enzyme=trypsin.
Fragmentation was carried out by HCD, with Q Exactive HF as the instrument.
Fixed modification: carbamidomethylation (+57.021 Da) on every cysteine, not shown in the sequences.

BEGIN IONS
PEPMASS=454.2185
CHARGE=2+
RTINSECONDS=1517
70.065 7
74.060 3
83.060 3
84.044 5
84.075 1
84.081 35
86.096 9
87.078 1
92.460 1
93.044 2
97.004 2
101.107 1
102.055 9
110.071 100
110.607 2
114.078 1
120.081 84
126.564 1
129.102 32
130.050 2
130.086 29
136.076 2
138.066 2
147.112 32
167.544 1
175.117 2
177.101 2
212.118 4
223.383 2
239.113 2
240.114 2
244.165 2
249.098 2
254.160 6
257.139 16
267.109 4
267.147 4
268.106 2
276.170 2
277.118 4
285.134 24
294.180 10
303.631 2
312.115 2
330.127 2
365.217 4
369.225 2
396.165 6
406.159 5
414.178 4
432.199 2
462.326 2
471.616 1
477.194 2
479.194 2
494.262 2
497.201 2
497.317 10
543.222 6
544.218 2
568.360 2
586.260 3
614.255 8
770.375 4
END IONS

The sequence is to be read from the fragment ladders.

Precursor m/z 454.2185, charge 2+, neutral mass 906.422 Da.

y ions read from the C-terminal end; the starting point is water plus a proton (19.018):
y1 147.112: +128.094 = K
y2 294.180: +147.068 = F
y3 365.217: +71.037 = A
y4 494.262: +129.045 = E
y6 770.375: +276.113 = a gap, perhaps E + F
MH+ exceeds the last y ion by 137.05, corresponding to H

Reading the b ions from the N-terminus, with a proton (1.007) as the start:
b2 285.134: +284.127 = a gap, perhaps F + H
b3 414.178: +129.044 = E
b4 543.222: +129.044 = E
b5 614.255: +71.033 = A
Between the last b ion and the whole peptide (MH+ - H2O): 275.16 = a gap, perhaps F + K

Across the two ladders, b 285.134 to the complement of y 770.375: 147.07 = F

The peptide comes out as HFEEAFK, calculated mass 906.424 Da.

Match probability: 99%
Labelled peaks: 110.071 [imm. H], 120.081 [imm. F], 84.081 [imm. K-NH3], 129.102 [y1-H2O], 147.112 [y1], 130.086 [y1-NH3], 285.134 [b2], 257.139 [a2], 294.180 [y2], 102.055 [imm. E], 614.255 [b5], 543.222 [b4], 396.165 [b3-H2O], 84.044 [imm. E-H2O], 406.159 [FEE internal], 365.217 [y3], 414.178 [b3], 277.118 [FE internal], 770.375 [y6], 586.260 [a5], 494.262 [y4], 477.194 [FEEA internal], 330.127 [EEA internal], 276.170 [y2-H2O], 101.107 [imm. K]